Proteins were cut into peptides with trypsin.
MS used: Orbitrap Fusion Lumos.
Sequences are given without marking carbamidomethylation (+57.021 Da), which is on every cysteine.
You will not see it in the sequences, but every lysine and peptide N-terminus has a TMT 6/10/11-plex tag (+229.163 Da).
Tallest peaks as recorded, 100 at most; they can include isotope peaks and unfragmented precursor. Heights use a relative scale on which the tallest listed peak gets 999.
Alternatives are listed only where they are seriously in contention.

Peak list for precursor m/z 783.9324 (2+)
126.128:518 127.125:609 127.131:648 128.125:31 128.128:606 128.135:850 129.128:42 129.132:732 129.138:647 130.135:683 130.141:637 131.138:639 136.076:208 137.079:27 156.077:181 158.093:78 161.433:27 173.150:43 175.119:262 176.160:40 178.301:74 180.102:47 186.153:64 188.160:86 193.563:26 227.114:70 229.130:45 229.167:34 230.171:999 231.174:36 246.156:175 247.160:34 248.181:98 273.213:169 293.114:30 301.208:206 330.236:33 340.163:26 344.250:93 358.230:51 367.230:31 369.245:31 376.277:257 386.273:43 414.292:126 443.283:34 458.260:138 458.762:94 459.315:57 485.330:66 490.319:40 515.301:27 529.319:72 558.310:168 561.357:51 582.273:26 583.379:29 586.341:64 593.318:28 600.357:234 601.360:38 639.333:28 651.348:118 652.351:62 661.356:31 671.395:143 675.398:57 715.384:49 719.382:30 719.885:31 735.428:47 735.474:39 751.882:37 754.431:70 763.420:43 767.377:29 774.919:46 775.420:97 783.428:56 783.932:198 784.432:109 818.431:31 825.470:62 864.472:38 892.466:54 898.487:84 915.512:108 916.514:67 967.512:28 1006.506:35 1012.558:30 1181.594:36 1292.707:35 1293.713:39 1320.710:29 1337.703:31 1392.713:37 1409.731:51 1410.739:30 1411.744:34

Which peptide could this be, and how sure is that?
ALADYENANK - near certain, 99%

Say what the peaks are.
y1 at 376.277, y2 at 490.319, y3 at 561.357, y4 at 675.398, y6 at 967.512, b1 at 301.208, b2 at 414.292, b3 at 485.330, b4 at 600.357, b5 at 763.420, b6 at 892.466, b7 at 1006.506, a1 at 273.213, a5 at 735.428, a6 at 864.472, precursor-NH3++ at 775.420, precursor++ at 783.932, imm Y at 136.076, cleaved tag at 230.171, reporter ion at 126.128, reporter ion at 127.125, reporter ion at 127.131, reporter ion at 128.125, reporter ion at 128.128, reporter ion at 128.135, reporter ion at 129.128, reporter ion at 129.132, reporter ion at 129.138, reporter ion at 130.135, reporter ion at 130.141, reporter ion at 131.138, imm Y isotope at 137.079, cleaved tag isotope at 231.174, b4 isotope at 601.360, precursor++ isotope at 784.432

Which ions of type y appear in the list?
y1, y2, y3, y4 and y6.

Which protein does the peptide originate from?
Sorting nexin-32 (Snx32, Q80ZJ7), residues 314 to 323.

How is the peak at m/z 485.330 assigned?
The peak at m/z 485.330 is the ion b3, which here means the first 3 residues (ALA), charge 1+.